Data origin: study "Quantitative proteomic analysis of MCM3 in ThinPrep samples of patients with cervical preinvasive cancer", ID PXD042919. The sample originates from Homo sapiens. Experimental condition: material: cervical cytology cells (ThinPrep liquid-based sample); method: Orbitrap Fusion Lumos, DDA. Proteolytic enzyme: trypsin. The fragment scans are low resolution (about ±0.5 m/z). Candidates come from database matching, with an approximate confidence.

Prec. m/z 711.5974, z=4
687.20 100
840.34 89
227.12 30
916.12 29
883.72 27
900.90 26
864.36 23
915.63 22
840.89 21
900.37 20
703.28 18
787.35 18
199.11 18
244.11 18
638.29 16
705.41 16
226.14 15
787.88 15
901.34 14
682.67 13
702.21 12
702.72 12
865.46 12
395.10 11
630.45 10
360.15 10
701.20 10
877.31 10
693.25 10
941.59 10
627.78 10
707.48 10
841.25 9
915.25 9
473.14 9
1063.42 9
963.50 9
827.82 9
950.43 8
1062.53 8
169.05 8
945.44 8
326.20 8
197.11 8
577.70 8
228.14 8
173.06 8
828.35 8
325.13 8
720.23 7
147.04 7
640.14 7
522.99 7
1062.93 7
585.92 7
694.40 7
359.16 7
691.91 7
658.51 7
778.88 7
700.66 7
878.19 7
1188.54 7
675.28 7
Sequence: VPEPC[+57.0215]HPKVPEPC[+57.0215]QPKVPEPC[+57.0215]HPK
Confidence in the match: secure, 99%
Calculated mass: 2842.3717 Da | Error: -3.9 ppm | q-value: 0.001 | Taxon: Homo sapiens | Order not fixed by the main ion series: P4-H6, P7-K8, P10-E11, P12-Q14, P15-K16, P20-H22
Labelled peaks: y1 = 147.04, a2 = 169.05, b2 = 197.11, y2-H2O = 226.14, y2-NH3 = 227.12, y2 = 244.11, b3 = 326.20, b16³⁺ or y16-H2O³⁺ = 627.78, y5 = 638.29, b12-H2O²⁺ = 675.28, b18-H2O³⁺ = 687.20, b18³⁺ = 693.25, b6-H2O = 702.21, b6 = 720.23, y13²⁺ = 787.35, b14²⁺ = 828.35, y21³⁺ = 840.34, y7 = 864.36, y7 iso1 = 865.46, b15²⁺ or y22-H2O³⁺ = 877.31, y15²⁺ = 900.90, y23³⁺ = 915.63, b8 = 945.44, y16²⁺ = 950.43, y8 = 963.50, y18²⁺ = 1062.53, y10 = 1188.54